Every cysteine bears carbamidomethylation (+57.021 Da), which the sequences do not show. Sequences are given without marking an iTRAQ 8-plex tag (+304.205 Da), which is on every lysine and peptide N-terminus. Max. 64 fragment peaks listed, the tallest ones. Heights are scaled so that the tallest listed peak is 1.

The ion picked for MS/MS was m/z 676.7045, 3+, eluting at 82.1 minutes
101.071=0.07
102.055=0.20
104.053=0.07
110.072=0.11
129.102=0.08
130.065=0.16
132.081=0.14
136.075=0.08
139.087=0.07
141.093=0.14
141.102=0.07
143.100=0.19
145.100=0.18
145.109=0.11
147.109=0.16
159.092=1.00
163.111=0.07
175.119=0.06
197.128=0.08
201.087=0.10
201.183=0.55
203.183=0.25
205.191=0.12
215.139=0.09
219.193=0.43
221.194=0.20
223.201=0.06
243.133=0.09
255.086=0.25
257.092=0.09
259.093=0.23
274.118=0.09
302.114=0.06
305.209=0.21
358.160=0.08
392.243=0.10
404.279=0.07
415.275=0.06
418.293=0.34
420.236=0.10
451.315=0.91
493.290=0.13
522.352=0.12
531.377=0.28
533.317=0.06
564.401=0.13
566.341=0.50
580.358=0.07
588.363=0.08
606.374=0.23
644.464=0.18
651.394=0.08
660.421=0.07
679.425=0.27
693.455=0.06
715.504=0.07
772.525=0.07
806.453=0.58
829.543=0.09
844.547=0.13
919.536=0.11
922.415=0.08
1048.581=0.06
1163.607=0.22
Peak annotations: 451.315 (y1) | 566.341 (y2) | 679.425 (y3) | 392.243 (b1) | 493.290 (b2) | 606.374 (b3) | 806.453 (b5) | 919.536 (b6) | 1048.581 (b7) | 1163.607 (b8) | 588.363 (b3-H2O) | 358.160 (internal-IED) | 102.055 (imm E) | 159.092 (imm W) | 305.209 (intact tag)
Potential peptides: {"STLAEIEDWLDK": "99%"}
Modified residues: only the fixed ones | Bonds covered: 10 of 11 | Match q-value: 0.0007 | Taxon: Homo sapiens | Order not shown by the fragments: A4-E5

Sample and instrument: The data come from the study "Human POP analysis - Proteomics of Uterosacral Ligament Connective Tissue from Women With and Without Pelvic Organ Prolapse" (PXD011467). Species sampled: Homo sapiens. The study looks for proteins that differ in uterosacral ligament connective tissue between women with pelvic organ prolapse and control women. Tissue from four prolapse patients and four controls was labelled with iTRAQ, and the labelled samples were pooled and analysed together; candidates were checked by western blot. Tissue ground in liquid nitrogen, extracted in SDS/DTT/Tris buffer at 95 °C with sonication, tryptic digestion, iTRAQ labelling, LC-MS/MS on a Q Exactive. Proteins were subjected to digestion with trypsin. Acquisition instrument: Q Exactive.